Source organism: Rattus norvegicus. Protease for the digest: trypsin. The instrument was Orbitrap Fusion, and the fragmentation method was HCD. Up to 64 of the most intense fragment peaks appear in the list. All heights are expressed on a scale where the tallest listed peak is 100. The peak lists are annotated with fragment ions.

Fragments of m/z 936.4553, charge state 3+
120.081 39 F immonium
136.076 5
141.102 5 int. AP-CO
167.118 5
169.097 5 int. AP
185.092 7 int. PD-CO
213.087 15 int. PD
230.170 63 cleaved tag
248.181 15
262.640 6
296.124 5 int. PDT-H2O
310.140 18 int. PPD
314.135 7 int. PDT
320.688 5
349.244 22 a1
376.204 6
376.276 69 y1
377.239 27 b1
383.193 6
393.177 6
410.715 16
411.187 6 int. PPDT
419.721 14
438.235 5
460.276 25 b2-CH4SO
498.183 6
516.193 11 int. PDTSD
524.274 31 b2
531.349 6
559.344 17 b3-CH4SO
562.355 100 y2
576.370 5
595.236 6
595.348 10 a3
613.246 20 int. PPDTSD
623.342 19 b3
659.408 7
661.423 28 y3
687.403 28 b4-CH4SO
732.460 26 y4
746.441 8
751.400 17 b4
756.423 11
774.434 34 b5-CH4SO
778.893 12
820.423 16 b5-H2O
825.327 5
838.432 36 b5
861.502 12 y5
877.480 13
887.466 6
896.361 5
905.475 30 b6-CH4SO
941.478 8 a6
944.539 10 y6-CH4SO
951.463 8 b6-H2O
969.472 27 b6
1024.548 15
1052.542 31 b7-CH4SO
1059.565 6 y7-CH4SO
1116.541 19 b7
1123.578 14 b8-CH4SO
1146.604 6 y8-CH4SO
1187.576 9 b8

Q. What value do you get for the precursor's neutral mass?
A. Computed: 2806.344 Da. Method: (m/z − 1.00728) × 3.

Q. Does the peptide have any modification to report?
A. Yes. On the peptide: a TMT 6/10/11-plex tag on the N-terminus, oxidation on M2, oxidation on M15 and a TMT 6/10/11-plex tag on K20.

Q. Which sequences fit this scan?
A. (+229.16)-FM(+15.99)VQSMFAPPDTSDM(+15.99)EAVWK(+229.16) (near certain)

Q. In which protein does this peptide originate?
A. Vesicle-associated membrane protein-associated protein B (Vapb, Q9Z269), residues 88 to 107.